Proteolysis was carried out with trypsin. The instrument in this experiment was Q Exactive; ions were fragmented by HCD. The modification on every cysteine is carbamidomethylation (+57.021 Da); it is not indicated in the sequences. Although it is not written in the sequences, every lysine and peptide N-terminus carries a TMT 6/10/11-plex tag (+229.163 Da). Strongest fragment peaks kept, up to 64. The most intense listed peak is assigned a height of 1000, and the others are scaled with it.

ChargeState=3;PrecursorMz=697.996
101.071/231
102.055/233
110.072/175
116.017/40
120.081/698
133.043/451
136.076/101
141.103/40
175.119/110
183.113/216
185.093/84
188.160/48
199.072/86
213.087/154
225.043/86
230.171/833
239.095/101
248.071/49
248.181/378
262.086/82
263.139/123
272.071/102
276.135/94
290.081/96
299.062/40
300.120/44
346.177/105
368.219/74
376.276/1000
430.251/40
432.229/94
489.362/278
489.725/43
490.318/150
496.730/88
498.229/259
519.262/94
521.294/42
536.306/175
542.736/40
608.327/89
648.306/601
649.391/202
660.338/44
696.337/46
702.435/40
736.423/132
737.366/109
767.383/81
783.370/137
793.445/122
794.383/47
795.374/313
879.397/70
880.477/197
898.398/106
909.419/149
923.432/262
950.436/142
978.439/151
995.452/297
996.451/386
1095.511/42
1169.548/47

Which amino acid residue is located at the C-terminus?
K, that is, lysine.

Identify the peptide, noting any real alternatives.
SDSEFQCESGSCIK (firm)

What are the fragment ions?
101.071 immonium Q; 102.055 immonium E; 120.081 immonium F; 133.043 immonium C(cam); 230.171 cleaved tag; 376.276 y1; 432.229 b2; 489.362 y2; 519.262 b3; 648.306 b4; 649.391 y3; 736.423 y4; 767.383 a5; 793.445 y5; 795.374 b5; 880.477 y6; 923.432 b6; 1169.548 y8

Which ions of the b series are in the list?
b2, b3, b4, b5 and b6.

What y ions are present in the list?
y1, y2, y3, y4, y5, y6 and y8.

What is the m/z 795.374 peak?
The signal at m/z 795.374 corresponds to b5, namely the first 5 residues (SDSEF), charge 1+.

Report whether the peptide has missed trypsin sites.
The peptide contains none.